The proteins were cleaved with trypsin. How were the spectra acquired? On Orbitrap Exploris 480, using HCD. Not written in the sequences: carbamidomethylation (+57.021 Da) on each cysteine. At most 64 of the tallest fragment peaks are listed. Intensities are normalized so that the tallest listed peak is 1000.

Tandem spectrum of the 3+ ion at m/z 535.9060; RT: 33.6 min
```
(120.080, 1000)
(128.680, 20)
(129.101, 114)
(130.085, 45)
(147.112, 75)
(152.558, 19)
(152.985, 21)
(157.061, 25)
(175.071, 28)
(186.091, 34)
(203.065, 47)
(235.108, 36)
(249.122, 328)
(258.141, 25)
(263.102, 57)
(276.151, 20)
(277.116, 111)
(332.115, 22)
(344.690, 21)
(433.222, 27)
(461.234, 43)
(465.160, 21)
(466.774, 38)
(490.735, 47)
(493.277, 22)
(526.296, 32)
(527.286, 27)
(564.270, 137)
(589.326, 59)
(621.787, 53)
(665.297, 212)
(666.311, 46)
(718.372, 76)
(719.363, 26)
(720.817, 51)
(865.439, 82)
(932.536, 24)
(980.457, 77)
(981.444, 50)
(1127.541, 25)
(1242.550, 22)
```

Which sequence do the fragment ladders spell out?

The precursor m/z of 535.9060 at charge 3+ translates to a neutral mass of 1604.696 Da.

With water plus a proton (19.018) as the starting point, the y ladder from the C-terminus reads:
y1 147.112: +128.094 = K
y2 276.151: +129.039 = E
y4 461.234: +185.083 = a gap that fits A + N, or G + Q (order open)
y5 589.326: +128.092 = K
y6 718.372: +129.046 = E
y7 865.439: +147.067 = F
y8 980.457: +115.018 = D
y9 1127.541: +147.084 = F
y10 1242.550: +115.009 = D
From: last y ion; to: whole peptide (MH+); difference: 363.15 = a stretch that the mass alone does not identify

Reading, N- to C-terminus: (363.15 Da)DFDFEK(185.083 Da)EK (unresolved stretches are given as masses).

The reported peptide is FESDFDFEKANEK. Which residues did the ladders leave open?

363.15 Da is FES, whose residues add up to 363.143.
185.083 Da is AN, whose residues add up to 185.080.
Calculated mass 1604.699 Da; observed 1604.696 Da.

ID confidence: 0.99
Labelled peaks:
120.08	immonium F
129.10	y1-H2O
130.09	y1-NH3
147.11	y1
175.07	int(SD-CO)
203.07	int(SD)
235.11	int(DF-CO)
249.12	a2
258.14	y2-H2O
263.10	int(DF)
276.15	y2
277.12	b2
433.22	y7²⁺
461.23	y4
465.16	int(SDFD)
490.74	y8²⁺
564.27	y9²⁺
589.33	y5
621.79	y10²⁺
665.30	y11²⁺
718.37	y6
720.82	y12-H2O²⁺
865.44	y7
980.46	y8
1127.54	y9
1242.55	y10